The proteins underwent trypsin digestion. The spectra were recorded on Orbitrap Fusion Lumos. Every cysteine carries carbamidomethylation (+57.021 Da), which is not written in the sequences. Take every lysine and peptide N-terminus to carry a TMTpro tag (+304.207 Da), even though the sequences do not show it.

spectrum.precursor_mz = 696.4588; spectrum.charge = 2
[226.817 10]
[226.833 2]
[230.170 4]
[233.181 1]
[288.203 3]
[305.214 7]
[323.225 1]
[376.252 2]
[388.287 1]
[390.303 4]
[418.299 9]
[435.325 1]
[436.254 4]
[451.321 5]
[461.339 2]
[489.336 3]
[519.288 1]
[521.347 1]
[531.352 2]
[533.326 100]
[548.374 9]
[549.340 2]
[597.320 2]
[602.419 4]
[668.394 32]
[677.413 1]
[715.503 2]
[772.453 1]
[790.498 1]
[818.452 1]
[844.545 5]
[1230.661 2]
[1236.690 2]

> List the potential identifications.
ALILEPK
Confidence in the match: high
Other candidates: -

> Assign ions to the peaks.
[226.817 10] [unknown]
[226.833 2] [unknown]
[230.170 4] [unknown]
[233.181 1] [unknown]
[288.203 3] [unknown]
[305.214 7] [tag ion]
[323.225 1] [unknown]
[376.252 2] [b1+]
[388.287 1] [unknown]
[390.303 4] [unknown]
[418.299 9] [unknown]
[435.325 1] [unknown]
[436.254 4] [unknown]
[451.321 5] [y1+]
[461.339 2] [a2+]
[489.336 3] [b2+]
[519.288 1] [unknown]
[521.347 1] [unknown]
[531.352 2] [unknown]
[533.326 100] [unknown]
[548.374 9] [y2+]
[549.340 2] [unknown]
[597.320 2] [unknown]
[602.419 4] [b3+]
[668.394 32] [unknown]
[677.413 1] [y3+]
[715.503 2] [b4+]
[772.453 1] [unknown]
[790.498 1] [y4+]
[818.452 1] [unknown]
[844.545 5] [b5+]
[1230.661 2] [unknown]
[1236.690 2] [unknown]